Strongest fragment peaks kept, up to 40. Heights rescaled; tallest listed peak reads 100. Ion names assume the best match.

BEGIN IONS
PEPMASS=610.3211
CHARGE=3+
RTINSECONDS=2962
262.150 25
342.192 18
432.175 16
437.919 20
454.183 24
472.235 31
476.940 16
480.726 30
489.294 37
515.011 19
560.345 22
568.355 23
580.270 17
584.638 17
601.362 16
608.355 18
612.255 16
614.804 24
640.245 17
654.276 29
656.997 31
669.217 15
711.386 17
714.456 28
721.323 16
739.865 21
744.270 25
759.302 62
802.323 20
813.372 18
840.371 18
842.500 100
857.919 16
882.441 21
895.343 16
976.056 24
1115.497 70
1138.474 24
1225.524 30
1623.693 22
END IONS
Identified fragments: 601.362 [y5]; 714.456 [y6 +L]; 842.500 [y8 +GA]; 654.276 [b6]; 840.371 [b7 +W]; 1115.497 [b10 +FGA]
Sequences that fit:
1. SINSHDWFGALINLNK: 0.75
2. none of these: 0.25
Observed mass: 1827.941 Da

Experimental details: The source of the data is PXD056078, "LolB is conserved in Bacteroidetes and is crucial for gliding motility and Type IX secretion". The sample was taken from Flavobacterium johnsoniae. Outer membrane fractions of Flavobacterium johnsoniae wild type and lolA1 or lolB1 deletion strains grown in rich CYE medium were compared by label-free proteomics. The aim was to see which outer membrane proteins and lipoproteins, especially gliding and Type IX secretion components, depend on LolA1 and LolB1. For digestion, trypsin was used. The data come from timsTOF Pro.